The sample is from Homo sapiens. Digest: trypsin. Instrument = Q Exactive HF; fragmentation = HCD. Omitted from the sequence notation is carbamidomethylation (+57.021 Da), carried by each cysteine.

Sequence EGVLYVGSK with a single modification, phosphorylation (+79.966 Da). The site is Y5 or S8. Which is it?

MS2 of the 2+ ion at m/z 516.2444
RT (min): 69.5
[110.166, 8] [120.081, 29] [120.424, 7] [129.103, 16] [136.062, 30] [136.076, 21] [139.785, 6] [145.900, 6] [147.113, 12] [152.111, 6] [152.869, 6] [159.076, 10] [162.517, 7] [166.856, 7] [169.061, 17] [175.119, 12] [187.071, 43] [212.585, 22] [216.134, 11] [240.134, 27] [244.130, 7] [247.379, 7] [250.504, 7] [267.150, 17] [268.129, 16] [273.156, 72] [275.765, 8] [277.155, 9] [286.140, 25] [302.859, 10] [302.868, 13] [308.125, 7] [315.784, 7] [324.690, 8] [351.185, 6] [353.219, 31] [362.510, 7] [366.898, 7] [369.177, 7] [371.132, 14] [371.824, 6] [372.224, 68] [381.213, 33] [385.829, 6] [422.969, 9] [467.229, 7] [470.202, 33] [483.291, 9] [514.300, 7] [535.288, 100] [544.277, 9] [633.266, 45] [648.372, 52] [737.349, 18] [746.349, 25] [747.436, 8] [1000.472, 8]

There is a fit between y3 at 371.132 and y4 at 470.202 and S8, and none between y3 at 371.132 and y4 at 470.202 and Y5. EGVLYVGS(ph)K, modified at S8.

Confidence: 0.99
Peak assignments: y1-H2O at 129.103, imm Y at 136.076, y1 at 147.113, a2 at 159.076, b2-H2O at 169.061, b2 at 187.071, y2-H3PO4 at 216.134, b3-H2O at 268.129, y3-H3PO4 at 273.156, int(LY) at 277.155, b3 at 286.140, y6-H3PO4²⁺ at 324.690, y3 at 371.132, y4-H3PO4 at 372.224, b4-H2O at 381.213, y4 at 470.202, y5-H3PO4 at 535.288, b5-H2O at 544.277, y5 at 633.266, y6-H3PO4 at 648.372, y6 at 746.349, y7-H3PO4 at 747.436